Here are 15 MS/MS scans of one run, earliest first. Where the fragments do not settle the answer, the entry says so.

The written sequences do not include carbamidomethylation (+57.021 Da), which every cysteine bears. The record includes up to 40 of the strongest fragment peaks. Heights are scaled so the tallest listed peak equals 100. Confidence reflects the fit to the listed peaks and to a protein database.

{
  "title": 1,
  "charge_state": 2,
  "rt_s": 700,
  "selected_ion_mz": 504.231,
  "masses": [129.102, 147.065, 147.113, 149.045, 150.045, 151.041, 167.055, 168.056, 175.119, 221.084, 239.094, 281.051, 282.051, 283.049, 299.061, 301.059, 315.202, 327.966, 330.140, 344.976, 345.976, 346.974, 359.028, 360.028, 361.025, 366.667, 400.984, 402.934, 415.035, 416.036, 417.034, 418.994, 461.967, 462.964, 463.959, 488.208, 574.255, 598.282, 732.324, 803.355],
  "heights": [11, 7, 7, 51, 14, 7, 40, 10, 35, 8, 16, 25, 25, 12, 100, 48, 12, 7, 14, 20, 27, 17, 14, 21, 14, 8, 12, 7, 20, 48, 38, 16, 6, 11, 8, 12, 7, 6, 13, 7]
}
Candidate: KM[Oxidation]EAGGNER 90%
Peak annotations: {"y1": 175.119, "y7": 732.324, "y7^2+": 366.667}

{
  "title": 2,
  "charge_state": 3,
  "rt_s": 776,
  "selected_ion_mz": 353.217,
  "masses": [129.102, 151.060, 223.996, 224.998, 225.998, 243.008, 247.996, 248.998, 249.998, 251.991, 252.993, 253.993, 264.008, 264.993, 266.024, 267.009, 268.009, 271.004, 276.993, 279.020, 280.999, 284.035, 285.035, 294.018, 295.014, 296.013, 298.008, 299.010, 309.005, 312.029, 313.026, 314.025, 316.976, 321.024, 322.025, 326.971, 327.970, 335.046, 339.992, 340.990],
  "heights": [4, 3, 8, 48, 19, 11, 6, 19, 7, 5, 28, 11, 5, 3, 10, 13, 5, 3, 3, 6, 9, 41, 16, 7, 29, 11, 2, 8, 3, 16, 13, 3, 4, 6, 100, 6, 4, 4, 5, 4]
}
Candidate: KVLKEDAVR 60%
Peak annotations: none

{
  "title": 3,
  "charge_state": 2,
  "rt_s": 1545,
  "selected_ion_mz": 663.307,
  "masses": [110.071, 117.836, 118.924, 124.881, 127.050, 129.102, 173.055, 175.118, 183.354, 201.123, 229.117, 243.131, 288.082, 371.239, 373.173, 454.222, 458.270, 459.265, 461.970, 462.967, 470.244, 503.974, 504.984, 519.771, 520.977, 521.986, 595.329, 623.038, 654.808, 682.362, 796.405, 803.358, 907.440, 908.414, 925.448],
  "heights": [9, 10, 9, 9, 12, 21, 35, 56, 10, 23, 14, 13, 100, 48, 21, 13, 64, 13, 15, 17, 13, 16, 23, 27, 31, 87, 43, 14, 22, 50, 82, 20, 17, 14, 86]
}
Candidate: GDDLENSHSPVR 99%
Peak annotations: {"b3": 288.082, "y8": 925.448, "y7": 796.405, "y4": 458.270, "y1": 175.118, "y6": 682.362, "y3": 371.239, "y5": 595.329, "b2": 173.055, "y9^2+": 519.771, "internal DL-CO": 201.123, "y8-H2O": 907.440, "y8-NH3": 908.414, "internal DL": 229.117, "internal LE": 243.131, "y8-H2O^2+": 454.222, "imm(H)": 110.071}

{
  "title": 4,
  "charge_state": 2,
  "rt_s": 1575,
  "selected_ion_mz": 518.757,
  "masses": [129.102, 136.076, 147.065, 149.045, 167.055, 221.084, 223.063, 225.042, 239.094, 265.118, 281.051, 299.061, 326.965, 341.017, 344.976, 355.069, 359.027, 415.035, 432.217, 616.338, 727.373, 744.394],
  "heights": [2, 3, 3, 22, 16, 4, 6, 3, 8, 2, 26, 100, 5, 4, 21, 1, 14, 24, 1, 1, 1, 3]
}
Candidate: YEQALEQR 90%
Peak annotations: {"imm(Y)": 136.076, "y6": 744.394, "a2": 265.118, "y5": 616.338, "y6-NH3": 727.373, "y3": 432.217}

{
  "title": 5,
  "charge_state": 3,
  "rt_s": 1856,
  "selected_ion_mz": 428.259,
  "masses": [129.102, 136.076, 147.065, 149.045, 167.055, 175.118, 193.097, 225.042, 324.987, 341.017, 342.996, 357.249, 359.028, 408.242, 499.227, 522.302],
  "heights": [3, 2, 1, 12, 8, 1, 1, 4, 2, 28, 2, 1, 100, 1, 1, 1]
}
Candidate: NKPKPPVFVTR 90%
Peak annotations: {"y1": 175.118, "y7^2+": 408.242, "y4": 522.302}

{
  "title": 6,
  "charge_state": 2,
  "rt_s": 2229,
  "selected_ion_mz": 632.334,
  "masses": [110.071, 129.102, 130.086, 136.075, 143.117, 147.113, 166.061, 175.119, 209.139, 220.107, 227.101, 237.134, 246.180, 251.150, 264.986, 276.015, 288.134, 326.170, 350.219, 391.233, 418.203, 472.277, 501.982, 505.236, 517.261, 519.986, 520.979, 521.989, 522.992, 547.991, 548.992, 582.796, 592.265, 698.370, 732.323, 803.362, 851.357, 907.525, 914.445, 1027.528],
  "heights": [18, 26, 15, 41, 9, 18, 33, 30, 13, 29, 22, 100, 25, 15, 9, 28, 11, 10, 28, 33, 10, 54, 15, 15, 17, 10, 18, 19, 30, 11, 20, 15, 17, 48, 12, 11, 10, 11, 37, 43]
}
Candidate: VHISEPEPEVK 99%
Peak annotations: {"b2": 237.134, "y4": 472.277, "y6": 698.370, "y9": 1027.528, "y8": 914.445, "b3": 350.219, "y1-H2O": 129.102, "y2": 246.180, "internal EP": 227.101, "y1": 147.113, "imm(H)": 110.071, "y10^2+": 582.796, "y1-NH3": 130.086, "internal HI": 251.150, "a2": 209.139, "internal PEV": 326.170}

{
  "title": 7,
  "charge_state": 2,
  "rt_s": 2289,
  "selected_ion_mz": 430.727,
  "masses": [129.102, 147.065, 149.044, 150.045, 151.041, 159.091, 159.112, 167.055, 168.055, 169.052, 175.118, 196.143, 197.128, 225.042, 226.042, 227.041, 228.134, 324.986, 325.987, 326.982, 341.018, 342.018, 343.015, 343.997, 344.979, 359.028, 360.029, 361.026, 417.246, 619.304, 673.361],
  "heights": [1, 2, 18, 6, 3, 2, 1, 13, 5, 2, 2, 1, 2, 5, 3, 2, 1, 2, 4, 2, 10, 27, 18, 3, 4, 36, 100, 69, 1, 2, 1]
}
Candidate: QLSDELR 90%
Peak annotations: {"y1": 175.118, "y5": 619.304, "y3": 417.246}

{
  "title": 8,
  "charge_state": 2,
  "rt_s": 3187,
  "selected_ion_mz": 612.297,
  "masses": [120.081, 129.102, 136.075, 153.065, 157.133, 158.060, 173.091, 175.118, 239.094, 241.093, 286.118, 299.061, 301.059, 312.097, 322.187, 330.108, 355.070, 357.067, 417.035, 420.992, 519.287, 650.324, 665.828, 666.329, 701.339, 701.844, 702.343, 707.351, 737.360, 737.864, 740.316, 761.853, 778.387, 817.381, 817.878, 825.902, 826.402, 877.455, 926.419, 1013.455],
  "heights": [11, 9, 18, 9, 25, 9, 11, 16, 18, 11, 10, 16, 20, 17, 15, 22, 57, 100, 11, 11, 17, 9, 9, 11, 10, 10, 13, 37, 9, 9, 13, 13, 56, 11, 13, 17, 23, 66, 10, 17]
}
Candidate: IPSSVSESDFR 90%
Peak annotations: {"y9": 1013.455, "y1": 175.118, "y2": 322.187, "y6": 740.316, "imm(F)": 120.081, "y8": 926.419}

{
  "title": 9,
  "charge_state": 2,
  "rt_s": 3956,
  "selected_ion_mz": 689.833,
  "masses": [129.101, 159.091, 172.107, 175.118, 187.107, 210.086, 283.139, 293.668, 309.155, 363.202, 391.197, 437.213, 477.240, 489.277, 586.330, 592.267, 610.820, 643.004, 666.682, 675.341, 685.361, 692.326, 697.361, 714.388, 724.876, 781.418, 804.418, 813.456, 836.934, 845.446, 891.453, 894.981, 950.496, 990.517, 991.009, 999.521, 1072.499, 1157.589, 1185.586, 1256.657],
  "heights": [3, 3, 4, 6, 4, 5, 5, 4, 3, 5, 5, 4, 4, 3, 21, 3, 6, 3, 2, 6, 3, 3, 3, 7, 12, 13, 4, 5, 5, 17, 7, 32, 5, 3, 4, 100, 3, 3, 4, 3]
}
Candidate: VSDWSIVDSGSAR 90%
Peak annotations: {"y9": 891.453, "y1": 175.118, "b2": 187.107, "y5": 477.240, "y8": 804.418, "imm(W)": 159.091, "y6": 592.267}

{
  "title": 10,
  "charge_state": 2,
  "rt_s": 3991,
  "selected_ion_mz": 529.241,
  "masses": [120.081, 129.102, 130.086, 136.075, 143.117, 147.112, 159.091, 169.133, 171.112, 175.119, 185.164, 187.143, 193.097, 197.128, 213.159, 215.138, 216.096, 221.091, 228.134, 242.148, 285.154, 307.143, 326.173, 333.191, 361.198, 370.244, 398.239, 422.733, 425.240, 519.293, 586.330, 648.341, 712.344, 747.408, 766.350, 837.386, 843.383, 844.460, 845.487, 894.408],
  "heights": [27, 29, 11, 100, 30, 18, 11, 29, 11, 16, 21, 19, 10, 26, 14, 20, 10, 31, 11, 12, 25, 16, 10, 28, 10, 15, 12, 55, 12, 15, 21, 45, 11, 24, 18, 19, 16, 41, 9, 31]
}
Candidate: YGAGNFDWK 99%
Peak annotations: {"imm(Y)": 136.075, "y8": 894.408, "b2": 221.091, "y1-H2O": 129.102, "y2": 333.191, "imm(F)": 120.081, "y7": 837.386, "y1": 147.112, "y6": 766.350, "imm(W)": 159.091, "y1-NH3": 130.086, "a2": 193.097}
Probably co-isolated: LTPVEVLCK, charge 2, m/z 529.80; its peaks: b2 215.138, y2 307.143, y4 519.293, y5 648.341, y6 747.408, y7 844.460

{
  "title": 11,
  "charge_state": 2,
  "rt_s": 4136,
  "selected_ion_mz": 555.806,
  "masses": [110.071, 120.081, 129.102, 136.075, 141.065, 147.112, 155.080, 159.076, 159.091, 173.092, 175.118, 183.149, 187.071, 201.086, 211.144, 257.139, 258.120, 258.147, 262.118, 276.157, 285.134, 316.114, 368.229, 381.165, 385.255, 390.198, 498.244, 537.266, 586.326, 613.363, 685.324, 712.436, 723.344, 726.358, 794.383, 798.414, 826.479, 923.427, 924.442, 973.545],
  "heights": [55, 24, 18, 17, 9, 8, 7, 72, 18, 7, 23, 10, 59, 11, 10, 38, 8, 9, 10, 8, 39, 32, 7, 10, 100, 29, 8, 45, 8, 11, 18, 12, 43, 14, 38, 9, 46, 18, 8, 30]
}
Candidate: HFNVIDPLR 99%
Peak annotations: {"y3": 385.255, "imm(H)": 110.071, "y7": 826.479, "b2": 285.134, "a2": 257.139, "y8": 973.545, "imm(F)": 120.081, "y1": 175.118, "b6": 726.358, "y6": 712.436, "y5": 613.363, "internal FN": 262.118, "b3-H2O": 381.165, "internal PL-CO": 183.149, "internal PL": 211.144, "b4": 498.244, "y3-NH3": 368.229}

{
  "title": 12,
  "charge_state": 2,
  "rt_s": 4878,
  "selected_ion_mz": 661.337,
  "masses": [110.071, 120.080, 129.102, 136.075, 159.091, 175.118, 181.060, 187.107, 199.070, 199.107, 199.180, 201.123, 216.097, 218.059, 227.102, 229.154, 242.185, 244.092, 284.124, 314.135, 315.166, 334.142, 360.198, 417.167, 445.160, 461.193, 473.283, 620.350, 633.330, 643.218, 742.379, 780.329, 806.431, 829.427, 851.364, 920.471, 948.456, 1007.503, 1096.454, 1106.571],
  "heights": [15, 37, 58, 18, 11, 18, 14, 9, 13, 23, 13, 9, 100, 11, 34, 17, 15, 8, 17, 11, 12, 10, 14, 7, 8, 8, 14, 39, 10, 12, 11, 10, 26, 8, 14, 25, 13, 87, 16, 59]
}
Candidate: SQVSNWFINAR 99%
Peak annotations: {"b2": 216.097, "y8": 1007.503, "y9": 1106.571, "y5": 620.350, "imm(F)": 120.080, "y6": 806.431, "y7": 920.471, "y1": 175.118, "y3": 360.198, "y4": 473.283, "b2-NH3": 199.070, "b3": 315.166, "imm(W)": 159.091, "internal VS": 187.107}

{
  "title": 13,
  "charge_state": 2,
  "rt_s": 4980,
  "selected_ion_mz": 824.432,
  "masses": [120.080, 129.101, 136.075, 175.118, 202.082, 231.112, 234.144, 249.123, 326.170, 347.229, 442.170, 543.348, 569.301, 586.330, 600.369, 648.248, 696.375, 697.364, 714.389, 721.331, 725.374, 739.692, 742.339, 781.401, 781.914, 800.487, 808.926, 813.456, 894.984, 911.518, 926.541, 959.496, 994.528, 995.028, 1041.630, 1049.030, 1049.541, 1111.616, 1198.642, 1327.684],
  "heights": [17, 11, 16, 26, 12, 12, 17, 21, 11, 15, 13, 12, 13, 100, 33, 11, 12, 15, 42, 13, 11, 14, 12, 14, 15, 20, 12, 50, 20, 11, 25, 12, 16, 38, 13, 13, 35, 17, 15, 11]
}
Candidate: EFNSELQSLGPVLSK 90%
Peak annotations: {"y6": 600.369, "a2": 249.123, "y8": 800.487, "imm(F)": 120.080, "y2": 234.144, "y3": 347.229, "y10": 1041.630, "y5": 543.348, "y9-NH3": 911.518, "y1-H2O": 129.101}

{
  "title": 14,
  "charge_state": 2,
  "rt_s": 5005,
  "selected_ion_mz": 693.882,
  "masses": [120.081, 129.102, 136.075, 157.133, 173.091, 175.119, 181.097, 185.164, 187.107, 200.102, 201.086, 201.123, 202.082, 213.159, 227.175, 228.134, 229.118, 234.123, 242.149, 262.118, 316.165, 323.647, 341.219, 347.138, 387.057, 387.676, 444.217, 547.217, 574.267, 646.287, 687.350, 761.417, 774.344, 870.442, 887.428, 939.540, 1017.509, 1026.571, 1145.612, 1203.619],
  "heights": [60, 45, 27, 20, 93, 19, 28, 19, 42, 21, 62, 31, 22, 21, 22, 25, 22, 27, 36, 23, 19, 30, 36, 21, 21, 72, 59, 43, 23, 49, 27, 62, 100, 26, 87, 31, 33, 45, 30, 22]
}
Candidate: IQAEALPFALEGK 60%; else NFVSPPNMIVIR 20%
Peak annotations under the best match: {"y7": 761.417, "imm(F)": 120.081, "y1-H2O": 129.102, "y2-NH3": 187.107, "b2": 242.149, "y11": 1145.612}

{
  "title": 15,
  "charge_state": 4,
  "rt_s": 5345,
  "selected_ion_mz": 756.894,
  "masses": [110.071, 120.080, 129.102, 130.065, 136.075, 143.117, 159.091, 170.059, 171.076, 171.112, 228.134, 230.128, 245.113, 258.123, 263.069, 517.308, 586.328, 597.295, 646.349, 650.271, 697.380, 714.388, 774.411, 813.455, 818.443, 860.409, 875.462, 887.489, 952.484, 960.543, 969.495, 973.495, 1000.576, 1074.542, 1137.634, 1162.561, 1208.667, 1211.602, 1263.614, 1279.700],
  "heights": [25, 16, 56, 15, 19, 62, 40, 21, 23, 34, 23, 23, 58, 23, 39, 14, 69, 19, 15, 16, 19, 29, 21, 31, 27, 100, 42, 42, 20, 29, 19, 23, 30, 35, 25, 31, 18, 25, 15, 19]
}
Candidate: AVSLKPCYEGGINGGEIAAHILQETAIGR 90%
Peak annotations: {"a2": 143.117, "y8": 887.489, "y17^2+": 875.462, "b2": 171.112, "b11": 1162.561, "y9": 1000.576, "y16^2+": 818.443, "imm(H)": 110.071, "y10": 1137.634, "internal GGI": 228.134, "y7": 774.411, "imm(Y)": 136.075, "y12": 1279.700, "y11": 1208.667, "y24^2+": 1263.614, "y6": 646.349, "y5": 517.308}
Probably co-isolated: WAIENLADKGDTIYIIHTLPLSGDESR, charge 4, m/z 757.64; its peaks: b2 258.123, y6 650.271, y8 860.409, y9 973.495, y10 1074.542, y11 1211.602

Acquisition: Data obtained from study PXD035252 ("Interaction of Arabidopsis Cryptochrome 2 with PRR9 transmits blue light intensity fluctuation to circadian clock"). The sample was taken from Arabidopsis thaliana. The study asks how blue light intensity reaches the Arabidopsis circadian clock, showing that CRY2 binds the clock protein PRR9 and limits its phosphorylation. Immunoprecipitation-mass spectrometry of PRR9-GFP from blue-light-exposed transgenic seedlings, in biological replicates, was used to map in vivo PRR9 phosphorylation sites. Sample conditions: genotype: PRR9:PRR9-GFP transgenic; material: seedlings; treatment: blue light 40 µmol m-2 s-1; time: 5 h blue light from ZT0 (ZT5); medium: MS medium with 3% sucrose; extract: GFP-Trap immunoprecipitation of PRR9-GFP, on-bead trypsin digest. The digest was prepared with trypsin. Tandem mass spectra were obtained on Orbitrap Fusion Lumos by means of HCD fragmentation.